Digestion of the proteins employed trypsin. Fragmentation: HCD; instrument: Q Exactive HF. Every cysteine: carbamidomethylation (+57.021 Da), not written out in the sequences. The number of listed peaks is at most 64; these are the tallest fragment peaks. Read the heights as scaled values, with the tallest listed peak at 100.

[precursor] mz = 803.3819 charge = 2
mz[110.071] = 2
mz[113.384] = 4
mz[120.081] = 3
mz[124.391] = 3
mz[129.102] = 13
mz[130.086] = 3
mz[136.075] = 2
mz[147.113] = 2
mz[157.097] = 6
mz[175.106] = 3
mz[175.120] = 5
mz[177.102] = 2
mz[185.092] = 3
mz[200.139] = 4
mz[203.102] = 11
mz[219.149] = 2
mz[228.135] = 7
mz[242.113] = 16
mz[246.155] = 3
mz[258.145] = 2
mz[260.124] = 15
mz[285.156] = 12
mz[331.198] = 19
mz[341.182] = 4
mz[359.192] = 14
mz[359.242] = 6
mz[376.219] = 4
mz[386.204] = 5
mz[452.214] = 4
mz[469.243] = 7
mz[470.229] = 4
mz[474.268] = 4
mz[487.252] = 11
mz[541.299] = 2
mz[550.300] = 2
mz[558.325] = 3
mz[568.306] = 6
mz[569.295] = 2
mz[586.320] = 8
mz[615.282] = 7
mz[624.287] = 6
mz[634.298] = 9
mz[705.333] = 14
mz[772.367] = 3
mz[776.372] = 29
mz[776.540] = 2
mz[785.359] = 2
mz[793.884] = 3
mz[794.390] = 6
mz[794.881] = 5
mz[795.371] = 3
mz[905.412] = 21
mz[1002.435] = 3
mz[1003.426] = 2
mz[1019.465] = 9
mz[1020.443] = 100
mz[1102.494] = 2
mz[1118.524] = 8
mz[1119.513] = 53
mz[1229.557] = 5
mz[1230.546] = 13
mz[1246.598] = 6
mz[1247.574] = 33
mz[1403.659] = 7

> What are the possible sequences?
TTGVQVN[Deamidated]EAACDLAR, confident, 99%

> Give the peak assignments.
* 175.120 = y1+
* 246.155 = y2+
* 359.242 = y3+
* 474.268 = y4+
* 634.298 = y5+
* 705.333 = y6+
* 776.372 = y7+
* 905.412 = y8+
* 1020.443 = y9+
* 1119.513 = y10+
* 1247.574 = y11+
* 624.287 = y11++
* 1403.659 = y13+
* 203.102 = b2+
* 260.124 = b3+
* 359.192 = b4+
* 487.252 = b5+
* 586.320 = b6+
* 1002.435 = y9-H2O+
* 1003.426 = y9-NH3+
* 1102.494 = y10-NH3+
* 1229.557 = y11-H2O+
* 1230.546 = y11-NH3+
* 615.282 = y11-H2O++
* 185.092 = b2-H2O+
* 242.113 = b3-H2O+
* 341.182 = b4-H2O+
* 469.243 = b5-H2O+
* 470.229 = b5-NH3+
* 568.306 = b6-H2O+
* 569.295 = b6-NH3+
* 175.106 = a2+
* 331.198 = a4+
* 558.325 = a6+
* 129.102 = internal-GV-CO
* 157.097 = internal-GV
* 200.139 = internal-VQ-CO
* 228.135 = internal-VQ
* 258.145 = internal-TGV
* 285.156 = internal-GVQ
* 386.204 = internal-TGVQ

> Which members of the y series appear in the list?
y1, y2, y3, y4, y5, y6, y7, y8, y9, y10, y11 and y13.